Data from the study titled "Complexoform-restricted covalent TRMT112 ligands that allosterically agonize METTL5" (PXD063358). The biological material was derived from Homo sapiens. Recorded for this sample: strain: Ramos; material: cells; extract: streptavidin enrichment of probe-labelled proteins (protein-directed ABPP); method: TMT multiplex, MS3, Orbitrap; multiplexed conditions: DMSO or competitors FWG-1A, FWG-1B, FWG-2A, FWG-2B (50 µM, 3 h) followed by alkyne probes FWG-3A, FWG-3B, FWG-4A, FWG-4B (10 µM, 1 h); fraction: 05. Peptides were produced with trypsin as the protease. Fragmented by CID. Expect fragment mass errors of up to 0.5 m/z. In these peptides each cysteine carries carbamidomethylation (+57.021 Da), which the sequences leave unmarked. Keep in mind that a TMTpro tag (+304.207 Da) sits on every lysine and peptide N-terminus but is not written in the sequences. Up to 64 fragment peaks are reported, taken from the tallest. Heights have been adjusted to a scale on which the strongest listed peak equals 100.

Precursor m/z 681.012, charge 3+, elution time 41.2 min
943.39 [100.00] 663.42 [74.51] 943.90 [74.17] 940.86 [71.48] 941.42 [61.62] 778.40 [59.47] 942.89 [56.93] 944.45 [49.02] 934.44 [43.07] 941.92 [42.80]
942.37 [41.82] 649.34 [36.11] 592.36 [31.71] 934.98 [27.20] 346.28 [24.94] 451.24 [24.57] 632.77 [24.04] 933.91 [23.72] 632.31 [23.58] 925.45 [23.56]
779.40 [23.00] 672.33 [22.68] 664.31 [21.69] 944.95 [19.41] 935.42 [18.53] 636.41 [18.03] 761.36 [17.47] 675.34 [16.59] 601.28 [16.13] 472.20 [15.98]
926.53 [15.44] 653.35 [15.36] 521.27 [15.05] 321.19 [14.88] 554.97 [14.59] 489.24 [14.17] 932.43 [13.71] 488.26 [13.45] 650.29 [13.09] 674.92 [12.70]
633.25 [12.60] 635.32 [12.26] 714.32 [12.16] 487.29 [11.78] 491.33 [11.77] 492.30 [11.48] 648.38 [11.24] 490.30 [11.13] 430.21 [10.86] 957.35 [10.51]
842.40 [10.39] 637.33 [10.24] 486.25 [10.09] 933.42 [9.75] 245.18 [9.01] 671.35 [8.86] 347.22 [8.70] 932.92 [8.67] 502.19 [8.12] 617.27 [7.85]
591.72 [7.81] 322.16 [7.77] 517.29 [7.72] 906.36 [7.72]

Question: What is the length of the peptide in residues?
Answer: Residues: 14.

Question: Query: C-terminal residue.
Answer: It is arginine (R).

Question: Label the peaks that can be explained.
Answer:
489.24 → y4
430.21 → y7++ +QLE
521.27 → b2 +SE
649.34 → b3 +Q
778.40 → b4 +E
925.45 → b5 +F
591.72 → b7++ +QE
934.44 → b13++
601.28 → y5-NH3
632.31 → y10++ or b3-NH3
761.36 → b4-NH3 or y12++
675.34 → precursor-H2O+++
650.29 → b3 isotope
779.40 → b4 isotope
926.53 → b5 isotope

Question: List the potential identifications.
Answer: SEQEFQEQLESARR
Confidence: 99%

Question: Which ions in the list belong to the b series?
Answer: b2, b3, b4, b5, b7 and b13.

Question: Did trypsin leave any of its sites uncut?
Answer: The peptide has 1, after R13.

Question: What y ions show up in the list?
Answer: y4 and y7.